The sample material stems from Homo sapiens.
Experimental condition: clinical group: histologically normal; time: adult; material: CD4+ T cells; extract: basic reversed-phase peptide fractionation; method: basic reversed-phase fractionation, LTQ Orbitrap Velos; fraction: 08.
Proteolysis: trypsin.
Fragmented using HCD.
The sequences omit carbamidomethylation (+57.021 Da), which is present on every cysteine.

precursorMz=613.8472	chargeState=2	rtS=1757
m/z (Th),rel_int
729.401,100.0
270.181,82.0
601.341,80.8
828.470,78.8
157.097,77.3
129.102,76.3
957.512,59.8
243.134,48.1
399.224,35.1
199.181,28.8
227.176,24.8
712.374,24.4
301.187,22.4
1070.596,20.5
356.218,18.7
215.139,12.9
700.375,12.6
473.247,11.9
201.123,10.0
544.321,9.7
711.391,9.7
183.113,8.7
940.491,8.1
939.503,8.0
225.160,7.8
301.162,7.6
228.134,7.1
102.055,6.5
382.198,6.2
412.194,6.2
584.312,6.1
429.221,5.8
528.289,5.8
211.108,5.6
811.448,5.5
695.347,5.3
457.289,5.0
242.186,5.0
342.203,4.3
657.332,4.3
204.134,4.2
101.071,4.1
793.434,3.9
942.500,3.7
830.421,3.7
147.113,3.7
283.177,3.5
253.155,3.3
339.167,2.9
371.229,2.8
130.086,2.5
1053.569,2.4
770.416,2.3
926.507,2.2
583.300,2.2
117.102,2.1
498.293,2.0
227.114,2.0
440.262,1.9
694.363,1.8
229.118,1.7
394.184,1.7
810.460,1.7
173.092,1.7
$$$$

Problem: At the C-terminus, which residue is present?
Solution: Lysine (K)

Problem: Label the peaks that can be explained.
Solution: 101.071: immonium Q | 102.055: immonium E | 129.102: a1 | 130.086: y1-NH3 | 147.113: y1 | 157.097: b1 | 201.123: internal EV-CO | 204.134: y2 | 211.108: internal EV-H2O | 215.139: internal LE-CO | 228.134: internal VQ | 229.118: internal EV | 242.186: a2 | 243.134: internal LE | 270.181: b2 | 283.177: y3-H2O | 301.162: internal GSR | 301.187: y3 | 342.203: internal LEV | 371.229: a3 | 399.224: b3 | 429.221: internal QGSR | 440.262: y4-NH3 | 457.289: y4 | 498.293: b4 | 544.321: y5 | 584.312: y6-NH3 | 601.341: y6 | 711.391: y7-H2O | 712.374: y7-NH3 | 729.401: y7 | 810.460: y8-H2O | 811.448: y8-NH3 | 828.470: y8 | 926.507: b8 | 939.503: y9-H2O | 940.491: y9-NH3 | 957.512: y9 | 1053.569: y10-NH3 | 1070.596: y10

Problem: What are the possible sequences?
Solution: (+43.01)-LLEVQGSRPGK - 99%

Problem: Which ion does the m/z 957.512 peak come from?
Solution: m/z 957.512 is due to y9, that is, the last 9 residues (EVQGSRPGK), charge 1+.

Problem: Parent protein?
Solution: Serine/threonine-protein phosphatase PP1-alpha catalytic subunit (PPP1CA, P62136), residues 16 to 26.